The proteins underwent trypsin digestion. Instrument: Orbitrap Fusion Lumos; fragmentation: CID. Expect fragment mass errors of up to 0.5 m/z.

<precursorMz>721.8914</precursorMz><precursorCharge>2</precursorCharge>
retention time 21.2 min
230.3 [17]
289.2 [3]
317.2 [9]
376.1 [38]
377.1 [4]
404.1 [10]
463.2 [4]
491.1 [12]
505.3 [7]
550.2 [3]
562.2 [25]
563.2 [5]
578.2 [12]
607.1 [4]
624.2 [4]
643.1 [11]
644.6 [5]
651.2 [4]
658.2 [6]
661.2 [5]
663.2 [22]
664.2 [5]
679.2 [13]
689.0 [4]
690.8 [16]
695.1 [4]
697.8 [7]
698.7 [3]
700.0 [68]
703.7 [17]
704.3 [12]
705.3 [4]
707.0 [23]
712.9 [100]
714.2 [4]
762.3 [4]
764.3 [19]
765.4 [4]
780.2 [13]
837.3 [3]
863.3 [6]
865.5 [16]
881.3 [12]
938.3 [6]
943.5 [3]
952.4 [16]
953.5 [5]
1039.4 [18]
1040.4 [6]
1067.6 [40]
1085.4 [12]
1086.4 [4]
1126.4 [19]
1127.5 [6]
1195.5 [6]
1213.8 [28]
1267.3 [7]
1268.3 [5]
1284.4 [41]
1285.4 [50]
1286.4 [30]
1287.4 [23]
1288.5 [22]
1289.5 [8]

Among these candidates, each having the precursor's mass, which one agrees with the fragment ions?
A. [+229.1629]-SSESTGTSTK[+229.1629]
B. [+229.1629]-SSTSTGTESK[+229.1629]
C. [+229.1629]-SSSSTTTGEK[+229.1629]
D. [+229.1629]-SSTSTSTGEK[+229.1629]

Answer: C

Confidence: near certain, 99%
Interpreted peaks:
289.2 a1
317.2 b1
376.1 y1 or a2
404.1 b2
463.2 a3
491.1 b3
505.3 y2
550.2 a4
562.2 y3
563.2 y3 isotope
578.2 b4
651.2 a5
661.2 b5-H2O
663.2 y4
664.2 y4 isotope
679.2 b5
712.9 precursor-H2O(2+)
762.3 b6-H2O
764.3 y5
765.4 y5 isotope
780.2 b6
863.3 b7-H2O
865.5 y6
881.3 b7
938.3 b8
952.4 y7
953.5 y7 isotope
1039.4 y8
1040.4 y8 isotope
1126.4 y9
1127.5 y9 isotope